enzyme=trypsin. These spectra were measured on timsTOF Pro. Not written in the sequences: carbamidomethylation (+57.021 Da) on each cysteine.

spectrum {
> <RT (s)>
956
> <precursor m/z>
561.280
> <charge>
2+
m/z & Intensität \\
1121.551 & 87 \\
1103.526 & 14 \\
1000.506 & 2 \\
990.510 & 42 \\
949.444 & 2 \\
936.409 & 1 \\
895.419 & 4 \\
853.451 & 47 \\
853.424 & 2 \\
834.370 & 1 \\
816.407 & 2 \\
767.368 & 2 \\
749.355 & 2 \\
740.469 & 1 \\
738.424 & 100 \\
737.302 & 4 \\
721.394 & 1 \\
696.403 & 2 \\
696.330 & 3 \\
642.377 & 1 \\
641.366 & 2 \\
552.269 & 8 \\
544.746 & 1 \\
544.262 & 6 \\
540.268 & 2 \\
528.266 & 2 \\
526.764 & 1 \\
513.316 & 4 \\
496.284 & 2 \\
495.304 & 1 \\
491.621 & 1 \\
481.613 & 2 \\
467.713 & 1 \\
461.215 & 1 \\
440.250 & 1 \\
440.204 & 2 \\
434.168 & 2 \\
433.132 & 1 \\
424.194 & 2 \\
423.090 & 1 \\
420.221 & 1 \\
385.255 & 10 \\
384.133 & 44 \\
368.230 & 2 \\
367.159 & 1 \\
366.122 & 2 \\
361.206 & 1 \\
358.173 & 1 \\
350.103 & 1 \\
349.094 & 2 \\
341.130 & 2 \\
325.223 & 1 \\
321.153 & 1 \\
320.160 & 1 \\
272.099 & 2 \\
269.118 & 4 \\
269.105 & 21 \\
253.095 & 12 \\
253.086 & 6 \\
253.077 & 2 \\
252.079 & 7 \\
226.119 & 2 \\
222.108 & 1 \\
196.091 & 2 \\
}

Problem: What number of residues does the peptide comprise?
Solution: 9 residues in total.

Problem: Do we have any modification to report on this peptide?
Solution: No reportable modification.

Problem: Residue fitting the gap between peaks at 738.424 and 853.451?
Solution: gap=115.027; residue=aspartate (D); residue mass=115.027

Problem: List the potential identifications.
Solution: MHDPQQPIR (confidence 99%)

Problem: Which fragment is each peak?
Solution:
y3 +PIR 385.255
y4 +Q 513.316
y5 +Q 641.366
y6 +P 738.424
y7 +D 853.451
y8 +H 990.510
b2 +MH 269.105
b3 +D 384.133
b6 +PQQ 737.302
y3-NH3 368.230
y4-H2O 495.304
y4-NH3 496.284
y6-NH3 721.394
y6-NH3²⁺ 361.206
b3-H2O 366.122
prec-H2O²⁺ 552.269
prec 1121.551
internal PQ 226.119